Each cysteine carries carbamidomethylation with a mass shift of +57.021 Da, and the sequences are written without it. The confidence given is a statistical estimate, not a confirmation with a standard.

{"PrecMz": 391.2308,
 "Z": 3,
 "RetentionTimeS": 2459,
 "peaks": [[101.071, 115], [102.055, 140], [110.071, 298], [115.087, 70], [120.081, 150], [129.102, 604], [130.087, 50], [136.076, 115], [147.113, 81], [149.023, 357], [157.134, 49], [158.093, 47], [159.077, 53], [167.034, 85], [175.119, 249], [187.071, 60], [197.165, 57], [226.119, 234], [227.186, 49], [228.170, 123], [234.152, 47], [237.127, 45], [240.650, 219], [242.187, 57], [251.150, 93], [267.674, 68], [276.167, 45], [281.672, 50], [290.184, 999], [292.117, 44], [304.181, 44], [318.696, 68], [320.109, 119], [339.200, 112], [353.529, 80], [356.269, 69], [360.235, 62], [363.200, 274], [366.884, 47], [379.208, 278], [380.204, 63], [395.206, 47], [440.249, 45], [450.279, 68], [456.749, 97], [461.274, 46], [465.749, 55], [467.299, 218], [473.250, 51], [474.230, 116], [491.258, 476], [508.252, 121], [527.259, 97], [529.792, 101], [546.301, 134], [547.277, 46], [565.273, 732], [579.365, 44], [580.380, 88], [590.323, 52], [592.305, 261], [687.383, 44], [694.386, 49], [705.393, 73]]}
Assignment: KLPQLTQSTR (prob. 99%)
Modified residues: none; Formula: C50H90N16O16; Precursor error: -1.3 ppm; Bonds covered: 7 of 9
Peak annotations: 101.071 = Q immonium | 158.093 = y1-NH3 | 175.119 = y1 | 234.152 = b4^2 | 237.127 = y4-H2O^2 | 242.187 = b2 | 276.167 = y2 | 339.200 = internal LPQ | 363.200 = y3 | 440.249 = b8-NH3^2 | 456.749 = y8-H2O^2 | 465.749 = y8^2 | 467.299 = b4 | 473.250 = y4-H2O | 474.230 = y4-NH3 | 491.258 = y4 | 580.380 = b5 | 592.305 = y5 | 687.383 = y6-H2O | 705.393 = y6

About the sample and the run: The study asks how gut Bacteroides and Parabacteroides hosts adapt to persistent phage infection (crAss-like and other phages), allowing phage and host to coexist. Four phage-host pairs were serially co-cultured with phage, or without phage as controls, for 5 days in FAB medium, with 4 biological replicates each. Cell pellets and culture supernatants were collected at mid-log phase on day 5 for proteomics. Peptides were produced with trypsin as the protease. Fragment spectra were generated by HCD and measured on Orbitrap Exploris 480.